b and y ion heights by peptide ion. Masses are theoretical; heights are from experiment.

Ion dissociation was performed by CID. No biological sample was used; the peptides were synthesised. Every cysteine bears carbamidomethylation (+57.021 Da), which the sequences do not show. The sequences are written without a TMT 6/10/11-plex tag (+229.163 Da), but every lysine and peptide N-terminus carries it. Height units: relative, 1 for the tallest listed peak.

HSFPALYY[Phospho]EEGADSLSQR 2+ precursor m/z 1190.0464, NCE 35
- 367.229   0.110 b1
- 390.210   0.030 y3
- 454.261   0.200 b2
- 503.294   0.050 y4
- 546.252   0.010 y10++
- 590.326   1.000 y5
- 601.330   0.460 b3
- 698.382   0.030 b4
- 705.353   0.090 y6
- 749.298   0.040 y12++
- 769.419   0.180 b5
- 773.844   0.030 b10++
- 776.390   0.080 y7
- 802.355   0.030 b11++
- 805.840   0.030 y13++
- 833.411   0.340 y8
- 837.874   0.020 b12++
- 841.359   0.040 y14++
- 882.503   0.290 b6
- 889.885   0.070 y15++
- 895.387   0.080 b13++
- 938.903   0.030 b14++
- 962.454   0.200 y9
- 963.419   0.130 y16++
- 995.445   0.060 b15++
- 1006.935   0.050 y17++
- 1038.961   0.030 b16++
- 1045.567   0.240 b7
- 1091.496   0.170 y10
- 1102.991   0.170 b17++
- 1288.596   0.070 b8
- 1334.526   0.160 y11
- 1417.639   0.140 b9
- 1497.589   0.210 y12
- 1546.682   0.250 b10
- 1603.703   0.050 b11
- 1610.673   0.160 y13
- 1674.740   0.090 b12
- 1681.711   0.270 y14
- 1778.763   0.570 y15
- 1789.767   0.480 b13
- 1925.832   0.110 y16
- 1989.883   0.020 b15

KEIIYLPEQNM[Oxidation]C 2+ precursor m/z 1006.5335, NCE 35
- 326.084   0.010 y2
- 440.127   0.030 y3
- 568.185   0.030 y4
- 587.428   0.030 b1
- 609.897   0.070 b6++
- 658.423   0.010 b7++
- 716.471   0.070 b2
- 722.944   0.040 b8++
- 786.974   0.050 b9++
- 794.281   0.590 y6
- 829.555   0.130 b3
- 843.995   0.230 b10++
- 907.365   0.160 y7
- 917.513   0.160 b11++
- 942.639   0.260 b4
- 1070.428   0.040 y8
- 1105.702   0.370 b5
- 1183.512   0.020 y9
- 1218.786   1.000 b6
- 1444.882   0.070 b8
- 1572.940   0.050 b9
- 1686.983   0.020 b10

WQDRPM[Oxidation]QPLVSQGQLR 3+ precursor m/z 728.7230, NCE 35
- 408.222   0.200 b4++
- 473.283   0.600 y4
- 659.335   1.000 b3
- 688.374   0.400 y6
- 748.898   0.200 b10++
- 763.417   0.600 y13++
- 884.954   0.200 b13++
- 948.983   0.200 b14++
- 997.579   0.600 y9
- 1005.525   0.200 b15++

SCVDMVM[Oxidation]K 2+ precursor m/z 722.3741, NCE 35
- 317.202   0.030 b1
- 376.276   0.090 y1
- 477.233   0.050 b2
- 523.311   0.070 y2
- 576.301   0.070 b3
- 622.380   0.030 y3
- 691.328   1.000 b4
- 753.420   0.360 y4
- 822.369   0.070 b5
- 868.447   0.080 y5
- 921.437   0.160 b6
- 967.515   0.030 y6
- 1068.473   0.060 b7
- 1127.546   0.050 y7

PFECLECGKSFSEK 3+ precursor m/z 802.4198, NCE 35
- 327.223   0.010 b1
- 376.276   0.470 y1
- 474.291   0.200 b2
- 505.318   0.130 y2
- 592.350   0.440 y3
- 603.334   0.460 b3
- 620.869   0.360 y7++
- 700.884   1.000 y8++
- 739.419   0.320 y4
- 763.365   0.220 b4
- 765.405   0.290 y9++
- 790.404   0.200 b9++
- 821.947   0.140 y10++
- 826.451   0.490 y5
- 833.920   0.290 b10++
- 876.449   0.160 b5
- 901.963   0.890 y11++
- 907.455   0.290 b11++
- 950.971   0.170 b12++
- 966.484   0.190 y12++
- 1005.491   0.530 b6
- 1015.492   0.730 b13++
- 1040.018   0.300 y13++
- 1165.522   0.110 b7
- 1183.709   0.040 y6
- 1222.543   0.050 b8
- 1240.730   0.150 y7
- 1400.761   0.080 y8
- 1529.803   0.040 y9
- 1579.801   0.020 b9
- 1642.887   0.020 y10
- 1666.833   0.010 b10
- 1802.918   0.010 y11

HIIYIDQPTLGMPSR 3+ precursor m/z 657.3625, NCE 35
- 297.202   0.010 b3++
- 359.204   0.380 y3
- 367.229   0.020 b1
- 378.734   0.230 b4++
- 429.729   0.410 y8++
- 435.276   0.150 b5++
- 480.313   0.050 b2
- 490.244   0.160 y4
- 492.789   0.390 b6++
- 493.758   0.070 y9++
- 547.266   0.590 y5
- 551.271   0.020 y10++
- 556.819   1.000 b7++
- 593.397   0.290 b3
- 605.345   0.090 b8++
- 607.814   0.050 y11++
- 660.350   0.020 y6
- 689.345   0.110 y12++
- 712.411   0.130 b10++
- 740.922   0.470 b11++
- 745.887   0.010 y13++
- 756.461   0.230 b4
- 761.397   0.100 y7
- 806.442   0.420 b12++
- 854.968   0.020 b13++
- 858.450   0.750 y8
- 869.545   0.130 b5
- 898.484   0.020 b14++
- 984.572   0.140 b6
- 986.509   0.080 y9
- 1101.536   0.070 y10
- 1112.630   0.250 b7

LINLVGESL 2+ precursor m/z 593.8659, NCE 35
- 219.134   0.402 y2
- 348.177   0.021 y3
- 405.198   0.206 y4
- 456.338   0.041 b2
- 504.266   0.093 y5
- 570.381   0.041 b3
- 617.350   0.021 y6
- 683.465   0.186 b4
- 731.393   0.031 y7
- 782.534   0.794 b5
- 839.555   0.103 b6
- 968.598   1.000 b7
- 1055.630   0.021 b8

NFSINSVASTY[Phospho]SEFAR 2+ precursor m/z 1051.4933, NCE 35
- 344.213   0.220 b1
- 393.224   0.240 y3
- 491.282   0.340 b2
- 520.708   0.030 y8++
- 522.267   0.070 y4
- 556.226   0.040 y9++
- 578.314   0.470 b3
- 605.761   0.020 y10++
- 609.299   0.120 y5
- 691.398   0.430 b4
- 706.298   0.020 y12++
- 762.840   0.030 y13++
- 805.441   0.640 b5
- 806.356   0.150 y14++
- 852.329   0.190 y6
- 879.890   0.040 y15++
- 892.473   0.580 b6
- 953.376   0.410 y7
- 991.541   0.840 b7
- 1040.408   0.320 y8
- 1062.578   0.600 b8
- 1111.446   1.000 y9
- 1149.610   0.190 b9
- 1210.514   0.260 y10
- 1250.658   0.100 b10
- 1297.546   0.390 y11
- 1411.589   0.560 y12
- 1493.688   0.090 b11
- 1524.673   0.220 y13
- 1580.719   0.030 b12
- 1611.705   0.290 y14
- 1709.762   0.160 b13
- 1758.773   0.180 y15
- 1856.831   0.060 b14
- 1927.868   0.130 b15

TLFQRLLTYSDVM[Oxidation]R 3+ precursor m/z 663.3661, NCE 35
- 421.223   0.107 y3
- 438.269   0.036 b5++
- 784.438   1.000 b11++
- 833.972   0.107 b12++
- 875.530   0.071 b5
- 907.490   0.036 b13++